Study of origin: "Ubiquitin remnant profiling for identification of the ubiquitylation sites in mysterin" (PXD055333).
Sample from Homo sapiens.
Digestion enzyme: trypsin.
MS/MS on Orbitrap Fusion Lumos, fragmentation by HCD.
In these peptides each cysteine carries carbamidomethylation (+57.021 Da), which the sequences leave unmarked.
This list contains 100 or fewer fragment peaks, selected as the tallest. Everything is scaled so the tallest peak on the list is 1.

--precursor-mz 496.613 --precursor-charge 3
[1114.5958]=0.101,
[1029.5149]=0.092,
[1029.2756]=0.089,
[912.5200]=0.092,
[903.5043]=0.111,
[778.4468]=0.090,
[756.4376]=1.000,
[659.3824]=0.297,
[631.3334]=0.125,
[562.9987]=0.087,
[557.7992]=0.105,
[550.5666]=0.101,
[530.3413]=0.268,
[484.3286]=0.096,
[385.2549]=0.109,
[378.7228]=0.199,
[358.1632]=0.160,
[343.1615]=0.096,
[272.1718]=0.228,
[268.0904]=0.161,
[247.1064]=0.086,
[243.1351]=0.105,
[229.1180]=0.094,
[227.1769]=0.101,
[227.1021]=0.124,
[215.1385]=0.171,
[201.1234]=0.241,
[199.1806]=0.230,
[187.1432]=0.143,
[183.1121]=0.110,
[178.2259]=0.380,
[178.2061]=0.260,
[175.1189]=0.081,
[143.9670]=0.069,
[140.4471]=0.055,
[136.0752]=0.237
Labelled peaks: y1 at 175.1189 | y2 at 272.1718 | y3 at 385.2549 | y4 at 484.3286 | y7 at 912.5200 | y9 at 1114.5958 | y9++ at 557.7992 | y10++ at 631.3334 | b2 at 227.1769 | a2 at 199.1806
Proposed peptide: LLFSDGEK[GG]VIPR, probability 99%
Theoretical neutral mass: 1486.8144 Da | Intensity explained: 21% | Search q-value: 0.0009 | Taxon: Homo sapiens